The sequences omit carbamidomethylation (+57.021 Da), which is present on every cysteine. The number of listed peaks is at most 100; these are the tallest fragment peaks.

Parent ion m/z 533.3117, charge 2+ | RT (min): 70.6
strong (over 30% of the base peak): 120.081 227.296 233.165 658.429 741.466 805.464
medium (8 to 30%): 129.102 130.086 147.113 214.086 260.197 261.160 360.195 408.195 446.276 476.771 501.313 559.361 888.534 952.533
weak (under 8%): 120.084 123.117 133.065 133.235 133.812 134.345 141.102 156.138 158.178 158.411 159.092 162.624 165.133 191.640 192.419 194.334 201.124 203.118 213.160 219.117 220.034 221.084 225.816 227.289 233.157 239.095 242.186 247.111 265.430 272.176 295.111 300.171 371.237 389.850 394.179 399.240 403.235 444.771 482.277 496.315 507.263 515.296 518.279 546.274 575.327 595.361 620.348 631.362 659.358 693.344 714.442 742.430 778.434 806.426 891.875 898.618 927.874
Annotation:
147.113	y1 +K
260.197	y2 +L
446.276	y3 +W
559.361	y4 +L
658.429	y5 +V
805.464	y6 +M[+15.9949]
403.235	y6 2+
952.533	y7 +F
476.771	y7 2+
261.160	b2 +LF
408.195	b3 +M[+15.9949]
507.263	b4 +V
620.348	b5 +L
806.426	b6 +W
129.102	y1-H2O
130.086	y1-NH3
242.186	y2-H2O
741.466	y6-CH4SO
371.237	y6-CH4SO 2+
888.534	y7-CH4SO
444.771	y7-CH4SO 2+
742.430	b6-CH4SO
233.165	a2
778.434	a6
501.313	precursor-CH4SO 2+
213.160	internal-VL
219.117	internal-M[+15.9949]V-CO
247.111	internal-M[+15.9949]V
272.176	internal-LW-CO
295.111	internal-FM[+15.9949]
300.171	internal-LW
360.195	internal-M[+15.9949]VL
394.179	internal-FM[+15.9949]V
399.240	internal-VLW
546.274	internal-M[+15.9949]VLW
120.081	imm(F)
159.092	imm(W)
ID: LFM[+15.9949]VLWLK, probability 99%
Formula: C54H84N10O10S; Mass error: -0.4 ppm; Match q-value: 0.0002

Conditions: Species: Homo sapiens. Protease: trypsin. Setup: Orbitrap Exploris 480, HCD.